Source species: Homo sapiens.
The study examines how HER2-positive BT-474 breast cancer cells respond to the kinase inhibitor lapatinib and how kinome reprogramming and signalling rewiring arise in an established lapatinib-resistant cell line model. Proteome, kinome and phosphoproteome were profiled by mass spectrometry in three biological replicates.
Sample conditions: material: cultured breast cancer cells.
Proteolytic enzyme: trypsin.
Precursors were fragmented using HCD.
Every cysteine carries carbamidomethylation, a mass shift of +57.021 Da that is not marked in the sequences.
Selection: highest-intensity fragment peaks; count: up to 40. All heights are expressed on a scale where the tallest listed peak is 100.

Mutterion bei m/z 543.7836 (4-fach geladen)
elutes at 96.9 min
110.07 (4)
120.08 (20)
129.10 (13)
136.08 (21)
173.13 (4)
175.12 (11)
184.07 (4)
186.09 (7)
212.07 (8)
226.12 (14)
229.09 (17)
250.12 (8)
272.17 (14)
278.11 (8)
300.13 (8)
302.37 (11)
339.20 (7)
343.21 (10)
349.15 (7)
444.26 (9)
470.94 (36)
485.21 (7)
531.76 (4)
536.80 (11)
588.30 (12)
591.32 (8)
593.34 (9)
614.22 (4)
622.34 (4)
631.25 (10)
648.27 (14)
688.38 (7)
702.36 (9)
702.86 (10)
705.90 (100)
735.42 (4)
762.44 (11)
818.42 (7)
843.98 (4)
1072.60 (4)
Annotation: y1 +R 175.12, y2 +P 272.17, y5 +NHV 622.34, y6 +L 735.42, y9 +SHL 1072.60, y9(2+) 536.80, y10(2+) +I 593.34, y12(2+) +PQ 705.90, y12(3+) 470.94, y13(2+) +L 762.44, y14(2+) +Y 843.98, b2 +NN 229.09, b3 +A 300.13, b5 +AN 485.21, b6 +Y 648.27, b2-NH3 212.07, b6-NH3 631.25, int(NA) 186.09, int(PQ) 226.12, int(NY-CO) 250.12, int(NY) 278.11, int(LPQ) 339.20, int(ANY) 349.15, imm H 110.07, imm Y 136.08
Interpretation: NNAANYLPQISHLLNHVPR as its M+1 isotope
Est. probability: 0.85
Other contenders: NNAAN[+0.9840]YLPQISHLLNHVPR 0.05
Modifications: none
Elemental formula: C96H151N31O27
Explained intensity: 72%
Bond coverage: 11 of 18
Source protein: AarF domain-containing protein kinase 1 (ADCK1, Q86TW2)
Position in protein: 415-433
Protein's organism: Homo sapiens